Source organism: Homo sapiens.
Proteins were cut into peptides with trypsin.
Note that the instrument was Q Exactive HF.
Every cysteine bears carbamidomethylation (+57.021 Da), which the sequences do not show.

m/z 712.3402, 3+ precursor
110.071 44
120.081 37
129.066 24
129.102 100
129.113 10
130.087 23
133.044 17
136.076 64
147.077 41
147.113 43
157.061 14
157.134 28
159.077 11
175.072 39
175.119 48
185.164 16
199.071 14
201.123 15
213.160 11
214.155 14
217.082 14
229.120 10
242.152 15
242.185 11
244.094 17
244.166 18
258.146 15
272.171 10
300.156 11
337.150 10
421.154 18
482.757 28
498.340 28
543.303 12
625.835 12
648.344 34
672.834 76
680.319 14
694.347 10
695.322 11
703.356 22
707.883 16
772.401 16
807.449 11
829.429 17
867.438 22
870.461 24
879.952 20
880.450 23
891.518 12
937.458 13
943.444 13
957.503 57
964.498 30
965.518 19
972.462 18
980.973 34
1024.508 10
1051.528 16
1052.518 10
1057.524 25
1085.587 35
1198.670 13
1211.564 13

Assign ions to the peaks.
- y1, 175.119
- y4, 498.340
- y7, 870.461
- y8, 957.503
- y9, 1085.587
- y9++, 543.303
- y10, 1198.670
- y12++, 707.883
- y13++, 772.401
- y14++, 829.429
- y15++, 879.952
- y16++, 937.458
- y17++, 980.973
- y18++, 1024.508
- b2, 175.072
- y17-NH3++, 972.462
- b2-H2O, 157.061
- b3-H2O, 244.094
- a2, 147.077
- imm. R, 129.113
- y15++ 13C, 880.450

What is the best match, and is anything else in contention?
SSSDTNESEIKSNEEPLLR, confident

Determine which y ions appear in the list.
y1, y4, y7, y8, y9, y10, y12, y13, y14, y15, y16, y17 and y18.

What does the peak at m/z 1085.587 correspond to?
m/z 1085.587 = y9; the last 9 residues (KSNEEPLLR), charge 1+.